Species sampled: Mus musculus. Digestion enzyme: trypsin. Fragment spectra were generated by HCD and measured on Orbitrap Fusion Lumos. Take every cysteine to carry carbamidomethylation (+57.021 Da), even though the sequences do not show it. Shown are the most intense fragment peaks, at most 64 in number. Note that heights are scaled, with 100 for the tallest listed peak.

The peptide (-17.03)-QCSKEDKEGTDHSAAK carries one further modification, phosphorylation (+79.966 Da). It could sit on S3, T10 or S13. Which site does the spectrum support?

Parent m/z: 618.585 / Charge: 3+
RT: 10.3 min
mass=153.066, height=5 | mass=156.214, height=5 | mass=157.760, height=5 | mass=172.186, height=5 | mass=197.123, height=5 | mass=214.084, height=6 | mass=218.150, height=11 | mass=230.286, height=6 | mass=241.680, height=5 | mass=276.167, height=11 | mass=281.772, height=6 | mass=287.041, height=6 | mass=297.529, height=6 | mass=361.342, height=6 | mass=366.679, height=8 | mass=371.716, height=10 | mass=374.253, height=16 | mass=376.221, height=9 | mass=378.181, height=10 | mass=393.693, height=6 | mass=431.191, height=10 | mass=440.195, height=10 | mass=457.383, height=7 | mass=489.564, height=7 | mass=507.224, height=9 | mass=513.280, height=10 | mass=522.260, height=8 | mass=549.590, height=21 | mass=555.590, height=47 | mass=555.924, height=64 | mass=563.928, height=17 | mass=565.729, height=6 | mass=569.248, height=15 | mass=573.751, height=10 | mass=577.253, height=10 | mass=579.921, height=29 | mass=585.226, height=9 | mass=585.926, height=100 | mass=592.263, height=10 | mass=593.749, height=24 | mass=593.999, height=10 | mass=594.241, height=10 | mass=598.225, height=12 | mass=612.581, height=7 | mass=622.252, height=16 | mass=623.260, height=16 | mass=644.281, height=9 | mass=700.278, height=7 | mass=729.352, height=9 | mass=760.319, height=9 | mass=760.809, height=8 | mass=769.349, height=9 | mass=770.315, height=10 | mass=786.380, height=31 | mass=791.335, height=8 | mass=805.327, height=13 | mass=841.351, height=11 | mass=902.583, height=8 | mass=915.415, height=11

So it is S3: (-17.03)-QCS(+79.97)KEDKEGTDHSAAK. Compatible with y7 at 729.352, y8 at 786.380 and y9 at 915.415: S3. Not compatible: T10. The assignment to S3 agrees with y5 at 513.280, y8 at 786.380 and y9 at 915.415, while the assignment to S13 does not.

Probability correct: 99%
Peaks accounted for:
ion	m/z
y2	218.150
y4	376.221
y5	513.280
y7	729.352
y8	786.380
y8++	393.693
y9	915.415
y10++	522.260
y8-NH3	769.349
b5-H3PO4	598.225
b7-H3PO4	841.351
b11-H3PO4++	622.252
b15-H3PO4++	805.327
parent-H3PO4+++	585.926
parent-H2O+++	612.581